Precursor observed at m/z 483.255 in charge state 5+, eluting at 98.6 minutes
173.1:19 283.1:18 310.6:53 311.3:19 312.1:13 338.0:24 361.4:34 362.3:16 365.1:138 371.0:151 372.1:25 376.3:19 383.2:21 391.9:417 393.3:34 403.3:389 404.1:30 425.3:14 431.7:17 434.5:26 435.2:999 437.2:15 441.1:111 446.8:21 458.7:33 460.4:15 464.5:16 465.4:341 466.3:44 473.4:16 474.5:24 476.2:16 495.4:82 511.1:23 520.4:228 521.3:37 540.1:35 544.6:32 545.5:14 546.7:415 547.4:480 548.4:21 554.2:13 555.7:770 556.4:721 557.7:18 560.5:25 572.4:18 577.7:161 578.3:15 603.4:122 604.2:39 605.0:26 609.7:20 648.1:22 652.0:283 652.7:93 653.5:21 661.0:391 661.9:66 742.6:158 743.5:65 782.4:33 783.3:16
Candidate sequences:
1. NK(tmt)DHPAFAPLYFPMELHR, 99%
Elemental formula: C110[13C]4H167N28[15N]O27S
Cleavages seen: 7 of 17
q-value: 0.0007
Organism: Homo sapiens
Observed mass: 2411.239 Da
Order not fixed by the main ion series: N1-A6, P13-R18
Explained peaks:
173.1 19 unassigned
283.1 18 unassigned
310.6 53 unassigned
311.3 19 unassigned
312.1 13 unassigned
338.0 24 unassigned
361.4 34 unassigned
362.3 16 unassigned
365.1 138 unassigned
371.0 151 unassigned
372.1 25 unassigned
376.3 19 unassigned
383.2 21 unassigned
391.9 417 y6++
393.3 34 unassigned
403.3 389 b9+++
404.1 30 unassigned
425.3 14 unassigned
431.7 17 unassigned
434.5 26 unassigned
435.2 999 y10+++
437.2 15 unassigned
441.1 111 b10+++
446.8 21 b6++
458.7 33 unassigned
460.4 15 unassigned
464.5 16 unassigned
465.4 341 y7++
466.3 44 unassigned
473.4 16 unassigned
474.5 24 unassigned
476.2 16 unassigned
495.4 82 b11+++
511.1 23 unassigned
520.4 228 b7++
521.3 37 unassigned
540.1 35 unassigned
544.6 32 unassigned
545.5 14 unassigned
546.7 415 unassigned
547.4 480 unassigned
548.4 21 unassigned
554.2 13 unassigned
555.7 770 b8++
556.4 721 unassigned
557.7 18 unassigned
560.5 25 unassigned
572.4 18 unassigned
577.7 161 unassigned
578.3 15 unassigned
603.4 122 y9++
604.2 39 unassigned
605.0 26 unassigned
609.7 20 unassigned
648.1 22 unassigned
652.0 283 y10++ or b10-H2O++
652.7 93 unassigned
653.5 21 unassigned
661.0 391 b10++
661.9 66 unassigned
742.6 158 b11++
743.5 65 unassigned
782.4 33 y6
783.3 16 y6 isotope

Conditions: The sample derives from Homo sapiens. The sample: strain: SH-SY5Y; material: cell lysate; extract: streptavidin enrichment of probe-labelled proteins. The sample was digested using trypsin. Acquisition details: instrument Orbitrap Fusion Lumos, fragmentation CID. MS2 resolution: low (0.5 m/z tolerance).